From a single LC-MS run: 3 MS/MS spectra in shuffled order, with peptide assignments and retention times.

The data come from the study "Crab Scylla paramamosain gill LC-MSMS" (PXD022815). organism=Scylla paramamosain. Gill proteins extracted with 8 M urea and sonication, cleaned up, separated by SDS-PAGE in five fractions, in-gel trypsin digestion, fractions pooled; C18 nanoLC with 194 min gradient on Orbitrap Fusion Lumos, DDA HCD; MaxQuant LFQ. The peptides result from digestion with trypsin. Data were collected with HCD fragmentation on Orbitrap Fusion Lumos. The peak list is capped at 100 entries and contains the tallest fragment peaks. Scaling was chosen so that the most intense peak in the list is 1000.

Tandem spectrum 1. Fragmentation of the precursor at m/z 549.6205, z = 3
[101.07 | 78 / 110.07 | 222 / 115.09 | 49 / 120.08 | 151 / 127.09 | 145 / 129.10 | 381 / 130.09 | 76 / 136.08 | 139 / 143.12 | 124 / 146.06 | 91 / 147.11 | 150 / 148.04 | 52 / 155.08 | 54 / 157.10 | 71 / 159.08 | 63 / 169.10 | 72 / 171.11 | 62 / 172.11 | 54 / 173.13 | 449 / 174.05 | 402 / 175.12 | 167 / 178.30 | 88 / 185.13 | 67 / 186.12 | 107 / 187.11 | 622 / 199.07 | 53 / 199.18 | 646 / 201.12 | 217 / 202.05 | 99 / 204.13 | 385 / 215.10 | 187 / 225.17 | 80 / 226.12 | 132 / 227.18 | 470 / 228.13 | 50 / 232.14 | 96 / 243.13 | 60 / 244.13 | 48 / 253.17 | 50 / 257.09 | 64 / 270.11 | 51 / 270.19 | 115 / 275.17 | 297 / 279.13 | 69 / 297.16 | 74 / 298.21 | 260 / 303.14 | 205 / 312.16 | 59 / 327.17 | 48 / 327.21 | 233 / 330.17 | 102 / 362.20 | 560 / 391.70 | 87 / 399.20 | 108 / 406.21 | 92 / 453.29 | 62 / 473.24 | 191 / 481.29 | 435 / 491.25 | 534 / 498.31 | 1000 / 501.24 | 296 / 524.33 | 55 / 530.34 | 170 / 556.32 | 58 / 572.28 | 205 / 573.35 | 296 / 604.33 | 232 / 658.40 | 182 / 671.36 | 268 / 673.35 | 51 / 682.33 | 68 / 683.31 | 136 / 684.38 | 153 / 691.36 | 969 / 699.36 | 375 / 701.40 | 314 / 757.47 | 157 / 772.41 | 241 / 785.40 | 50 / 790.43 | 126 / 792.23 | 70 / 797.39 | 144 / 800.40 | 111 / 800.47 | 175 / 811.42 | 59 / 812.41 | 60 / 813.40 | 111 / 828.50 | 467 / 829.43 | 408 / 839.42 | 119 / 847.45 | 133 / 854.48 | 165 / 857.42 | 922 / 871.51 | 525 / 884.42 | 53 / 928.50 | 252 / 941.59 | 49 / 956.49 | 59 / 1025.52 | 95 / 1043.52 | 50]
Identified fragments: 147.11 (y(1) +K); 204.13 (y(2) +G); 275.17 (y(3) +A); 362.20 (y(4) +S); 491.25 (y(5) +E); 604.33 (y(6) +I); 691.36 (y(7) +S); 790.43 (y(8) +V); 847.45 (y(9) +G); 270.19 (b(2) +RL); 327.21 (b(3) +G); 481.29 (b(5) +PG); 699.36 (b(6) +W[Dioxidation]); 800.40 (b(7) +T); 857.42 (b(8) +G); 956.49 (b(9) +V); 1043.52 (b(10) +S); 129.10 (y(1)-18); 130.09 (y(1)-17); 186.12 (y(2)-18); 187.11 (y(2)-17); 473.24 (y(5)-18); 673.35 (y(7)-18); 253.17 (b(2)-17); 127.09 (b(2)-17^2); 232.14 (b(5)-18^2); 682.33 (b(6)-17); 391.70 (b(7)-18^2); 839.42 (b(8)-18); 1025.52 (b(10)-18); 453.29 (a(5)); 671.36 (a(6)); 772.41 (a(7)); 829.43 (a(8)); 928.50 (a(9)); 143.12 (internal LG-28); 155.08 (internal GP); 157.10 (internal GV); 159.08 (internal TG); 171.11 (internal LG); 173.13 (internal SI-28); 201.12 (internal SI); 226.12 (internal GVS-18); 243.13 (internal IE); 244.13 (internal GVS); 312.16 (internal SIE-18); 330.17 (internal SIE)
Proposed peptide: RLGPGW[Dioxidation]TGVSIESAGK
Assignment confidence: 90%
Eluted at 31.4 min

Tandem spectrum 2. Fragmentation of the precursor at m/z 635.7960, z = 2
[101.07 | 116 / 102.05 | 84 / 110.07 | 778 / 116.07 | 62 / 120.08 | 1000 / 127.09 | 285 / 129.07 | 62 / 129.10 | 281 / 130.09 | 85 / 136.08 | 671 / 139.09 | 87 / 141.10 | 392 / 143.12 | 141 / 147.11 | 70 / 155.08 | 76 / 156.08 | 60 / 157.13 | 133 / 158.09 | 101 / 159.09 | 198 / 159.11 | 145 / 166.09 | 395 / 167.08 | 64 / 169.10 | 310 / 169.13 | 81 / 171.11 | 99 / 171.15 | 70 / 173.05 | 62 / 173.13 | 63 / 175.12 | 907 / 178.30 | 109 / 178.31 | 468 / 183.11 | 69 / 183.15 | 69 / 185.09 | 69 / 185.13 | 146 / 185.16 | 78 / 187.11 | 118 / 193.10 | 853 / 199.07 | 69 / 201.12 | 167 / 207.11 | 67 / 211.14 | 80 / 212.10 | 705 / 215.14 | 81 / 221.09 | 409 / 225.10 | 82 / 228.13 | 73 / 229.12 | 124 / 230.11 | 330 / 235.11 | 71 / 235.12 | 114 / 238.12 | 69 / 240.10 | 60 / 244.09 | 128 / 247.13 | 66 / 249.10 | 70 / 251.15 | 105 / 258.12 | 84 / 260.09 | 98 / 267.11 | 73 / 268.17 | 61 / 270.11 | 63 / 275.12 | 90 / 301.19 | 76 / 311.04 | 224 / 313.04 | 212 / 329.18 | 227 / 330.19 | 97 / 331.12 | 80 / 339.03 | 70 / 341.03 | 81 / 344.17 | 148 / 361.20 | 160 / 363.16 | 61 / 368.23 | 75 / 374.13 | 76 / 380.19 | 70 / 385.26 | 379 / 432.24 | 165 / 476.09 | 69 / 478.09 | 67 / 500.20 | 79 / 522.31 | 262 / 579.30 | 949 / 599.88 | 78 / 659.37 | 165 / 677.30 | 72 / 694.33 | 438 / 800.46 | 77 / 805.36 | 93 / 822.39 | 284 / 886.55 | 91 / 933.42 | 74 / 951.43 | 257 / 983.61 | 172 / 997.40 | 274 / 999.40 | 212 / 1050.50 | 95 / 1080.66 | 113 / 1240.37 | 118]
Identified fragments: 175.12 (y(1) +R); 361.20 (y(2) +W); 432.24 (y(3) +A); 579.30 (y(4) +F); 694.33 (y(5) +N[Deamidated]); 822.39 (y(6) +Q); 951.43 (y(7) +E); 1050.50 (y(8) +V); 221.09 (b(2) +GY); 158.09 (y(1)-17); 344.17 (y(2)-17); 677.30 (y(5)-17); 805.36 (y(6)-17); 933.42 (y(7)-18); 193.10 (a(2)); 101.07 (imm. Q); 102.05 (imm. E); 120.08 (imm. F); 136.08 (imm. Y); 159.09 (imm. W)
Proposed peptide: GYVEQN[Deamidated]FAWR
Assignment confidence: 99%
Eluted at 41.0 min

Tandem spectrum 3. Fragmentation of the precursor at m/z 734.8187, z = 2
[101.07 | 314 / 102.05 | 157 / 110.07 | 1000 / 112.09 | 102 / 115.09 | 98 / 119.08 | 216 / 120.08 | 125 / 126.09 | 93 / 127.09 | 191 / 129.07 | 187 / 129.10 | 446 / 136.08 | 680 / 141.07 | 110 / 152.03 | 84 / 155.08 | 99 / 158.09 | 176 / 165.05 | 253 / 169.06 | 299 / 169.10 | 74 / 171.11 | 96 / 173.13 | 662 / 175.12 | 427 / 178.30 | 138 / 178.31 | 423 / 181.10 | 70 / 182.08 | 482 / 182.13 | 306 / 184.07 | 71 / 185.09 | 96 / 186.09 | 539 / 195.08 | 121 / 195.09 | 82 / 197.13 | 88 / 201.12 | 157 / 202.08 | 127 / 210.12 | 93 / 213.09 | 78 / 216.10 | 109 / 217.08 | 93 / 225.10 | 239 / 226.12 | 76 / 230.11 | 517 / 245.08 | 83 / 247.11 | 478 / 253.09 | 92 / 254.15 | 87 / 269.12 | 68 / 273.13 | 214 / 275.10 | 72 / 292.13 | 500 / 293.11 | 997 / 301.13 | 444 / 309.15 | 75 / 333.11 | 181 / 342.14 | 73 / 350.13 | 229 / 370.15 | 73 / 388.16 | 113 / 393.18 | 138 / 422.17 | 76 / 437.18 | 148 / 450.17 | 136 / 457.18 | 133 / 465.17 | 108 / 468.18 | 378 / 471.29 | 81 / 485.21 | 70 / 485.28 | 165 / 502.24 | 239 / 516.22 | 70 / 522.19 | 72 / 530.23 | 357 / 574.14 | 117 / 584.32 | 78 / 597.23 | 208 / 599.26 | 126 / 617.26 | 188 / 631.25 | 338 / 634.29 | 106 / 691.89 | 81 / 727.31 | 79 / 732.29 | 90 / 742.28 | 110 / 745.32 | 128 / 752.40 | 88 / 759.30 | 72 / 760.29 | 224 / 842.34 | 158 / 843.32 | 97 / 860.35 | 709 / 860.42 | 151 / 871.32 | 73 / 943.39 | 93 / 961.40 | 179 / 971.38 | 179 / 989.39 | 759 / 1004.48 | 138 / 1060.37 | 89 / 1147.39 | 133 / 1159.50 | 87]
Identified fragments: 182.08 (y(1) +Y); 230.11 (b(2) +TQ); 393.18 (b(3) +Y); 530.23 (b(4) +H); 617.26 (b(5) +S); 745.32 (b(6) +Q); 860.35 (b(7) +D); 989.39 (b(8) +E); 1159.50 (b(10) +LG); 292.13 (y(2)-18); 293.11 (y(2)-17); 350.13 (y(3)-17); 213.09 (b(2)-17); 599.26 (b(5)-18); 727.31 (b(6)-18); 842.34 (b(7)-18); 843.32 (b(7)-17); 422.17 (b(7)-17^2); 971.38 (b(8)-18); 502.24 (a(4)); 961.40 (a(8)); 370.15 (internal YHS-18); 388.16 (internal YHS); 468.18 (internal HSQD); 516.22 (internal QYHS); 101.07 (imm. Q); 102.05 (imm. E); 110.07 (imm. H); 136.08 (imm. Y)
Proposed peptide: TQYHSQDELGQY
Assignment confidence: 99%
Eluted at 22.6 min